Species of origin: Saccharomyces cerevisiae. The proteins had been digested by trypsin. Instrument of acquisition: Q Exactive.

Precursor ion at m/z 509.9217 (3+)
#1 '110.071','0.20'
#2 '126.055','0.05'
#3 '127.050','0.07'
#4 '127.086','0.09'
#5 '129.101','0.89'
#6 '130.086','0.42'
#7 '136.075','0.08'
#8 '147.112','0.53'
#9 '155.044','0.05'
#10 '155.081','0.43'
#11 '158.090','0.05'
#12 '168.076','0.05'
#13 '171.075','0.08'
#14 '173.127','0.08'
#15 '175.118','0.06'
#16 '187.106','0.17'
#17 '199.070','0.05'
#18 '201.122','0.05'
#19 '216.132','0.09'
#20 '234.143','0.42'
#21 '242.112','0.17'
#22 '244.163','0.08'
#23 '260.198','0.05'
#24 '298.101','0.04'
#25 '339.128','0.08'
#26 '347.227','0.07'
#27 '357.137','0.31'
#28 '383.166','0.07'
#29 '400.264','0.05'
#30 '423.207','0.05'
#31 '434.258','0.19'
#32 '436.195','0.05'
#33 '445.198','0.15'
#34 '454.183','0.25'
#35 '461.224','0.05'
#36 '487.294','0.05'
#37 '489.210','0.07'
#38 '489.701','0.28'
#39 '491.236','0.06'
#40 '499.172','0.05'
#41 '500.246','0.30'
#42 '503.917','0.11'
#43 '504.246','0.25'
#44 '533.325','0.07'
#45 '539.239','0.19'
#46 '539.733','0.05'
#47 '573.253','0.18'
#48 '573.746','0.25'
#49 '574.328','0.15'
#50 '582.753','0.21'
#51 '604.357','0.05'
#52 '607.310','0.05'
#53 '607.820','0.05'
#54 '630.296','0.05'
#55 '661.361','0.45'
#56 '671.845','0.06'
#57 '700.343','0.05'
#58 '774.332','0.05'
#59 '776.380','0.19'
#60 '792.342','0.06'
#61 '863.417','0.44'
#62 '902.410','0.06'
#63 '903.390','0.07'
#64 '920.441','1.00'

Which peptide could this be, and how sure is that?
QGESDRHNAVSLSK, probability 0.99

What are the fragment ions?
110.071 -> H immonium, 129.101 -> y1-H2O+, 130.086 -> y1-NH3+, 147.112 -> y1+, 158.090 -> a2+, 168.076 -> b2-H2O+, 216.132 -> y2-H2O+, 234.143 -> y2+, 298.101 -> b3-NH3+, 347.227 -> y3+, 434.258 -> y4+, 454.183 -> b8-NH3++, 489.210 -> b9-H2O++, 489.701 -> b9-NH3++, 499.172 -> b5-H2O+, 503.917 -> precursor-H2O+++, 504.246 -> precursor-NH3+++, 533.325 -> y5+, 539.239 -> b10-NH3++, 582.753 -> b11-NH3++, 604.357 -> y6+, 607.310 -> y11++, 700.343 -> y13++, 792.342 -> b7-H2O+

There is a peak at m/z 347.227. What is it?
What appears at m/z 347.227 is y3+, namely the last 3 residues (LSK), charge 1+.

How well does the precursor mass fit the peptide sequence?
Computed m/z 509.9219, giving -0.3 ppm error.

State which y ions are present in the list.
y1, y2, y3, y4, y5, y6, y11 and y13.